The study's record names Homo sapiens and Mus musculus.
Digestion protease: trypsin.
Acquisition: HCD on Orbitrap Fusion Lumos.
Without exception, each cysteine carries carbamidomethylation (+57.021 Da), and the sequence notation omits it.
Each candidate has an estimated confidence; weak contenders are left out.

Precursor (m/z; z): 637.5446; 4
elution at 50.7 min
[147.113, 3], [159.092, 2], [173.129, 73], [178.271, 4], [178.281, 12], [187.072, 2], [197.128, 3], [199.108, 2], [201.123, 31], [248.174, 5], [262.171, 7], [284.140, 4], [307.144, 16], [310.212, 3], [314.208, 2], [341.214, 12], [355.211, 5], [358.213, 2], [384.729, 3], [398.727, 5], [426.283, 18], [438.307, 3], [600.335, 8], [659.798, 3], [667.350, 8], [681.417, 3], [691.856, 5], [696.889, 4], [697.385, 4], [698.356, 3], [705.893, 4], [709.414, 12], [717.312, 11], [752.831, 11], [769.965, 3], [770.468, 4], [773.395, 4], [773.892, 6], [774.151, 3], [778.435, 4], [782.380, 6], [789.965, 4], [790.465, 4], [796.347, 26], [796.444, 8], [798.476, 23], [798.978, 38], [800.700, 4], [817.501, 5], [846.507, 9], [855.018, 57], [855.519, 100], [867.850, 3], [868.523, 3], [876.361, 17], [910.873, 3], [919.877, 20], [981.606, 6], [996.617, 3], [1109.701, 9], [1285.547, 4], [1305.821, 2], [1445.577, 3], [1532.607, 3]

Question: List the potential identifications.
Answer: VRGLPWSCSADEVMRFFSDCK, probability 99%

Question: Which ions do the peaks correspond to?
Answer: [(147.113, "y1"), (159.092, "imm W"), (262.171, "b5²⁺"), (307.144, "y2"), (355.211, "b6²⁺"), (398.727, "b7²⁺"), (426.283, "b4"), (659.798, "y10²⁺"), (681.417, "a6"), (709.414, "b6"), (717.312, "y11²⁺"), (752.831, "y12²⁺"), (778.435, "b7-H2O"), (796.347, "y13²⁺"), (796.444, "b7"), (867.850, "y14-NH3²⁺"), (876.361, "y14²⁺"), (910.873, "y15-H2O²⁺"), (919.877, "y15²⁺")]

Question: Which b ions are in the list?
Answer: b4, b5, b6 and b7.

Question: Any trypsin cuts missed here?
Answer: 2 left uncut: after R2 and R15.